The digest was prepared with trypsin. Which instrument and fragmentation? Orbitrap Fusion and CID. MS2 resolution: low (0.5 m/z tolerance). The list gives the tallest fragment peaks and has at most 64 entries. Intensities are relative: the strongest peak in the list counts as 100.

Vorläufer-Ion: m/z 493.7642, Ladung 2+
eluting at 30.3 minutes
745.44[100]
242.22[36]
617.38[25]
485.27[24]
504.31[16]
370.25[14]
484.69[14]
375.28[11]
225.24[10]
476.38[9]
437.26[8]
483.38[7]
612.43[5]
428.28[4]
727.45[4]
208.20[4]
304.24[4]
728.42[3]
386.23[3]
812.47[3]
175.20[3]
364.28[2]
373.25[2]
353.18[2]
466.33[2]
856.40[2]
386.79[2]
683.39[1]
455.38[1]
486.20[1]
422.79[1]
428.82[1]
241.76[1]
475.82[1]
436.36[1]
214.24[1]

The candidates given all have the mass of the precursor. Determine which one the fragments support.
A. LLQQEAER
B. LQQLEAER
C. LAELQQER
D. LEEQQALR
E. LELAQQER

The answer is B. b and y ions matched to peaks: 9 for A, 14 for B, 5 for C, 3 for D and 5 for E.

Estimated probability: 99%
Annotation: y1 175.20, a2 214.24, b2-17 225.24, b2 242.22, y2 304.24, b3-17 353.18, y6-18^2+ 364.28, b3 370.25, y6^2+ 373.25, y3 375.28, y7-18^2+ 428.28, y7^2+ 437.26, b4-17 466.33, b4 483.38, parent-18^2+ 484.69, y4 504.31, b5 612.43, y5 617.38, y6-18 727.45, y6 745.44, b7 812.47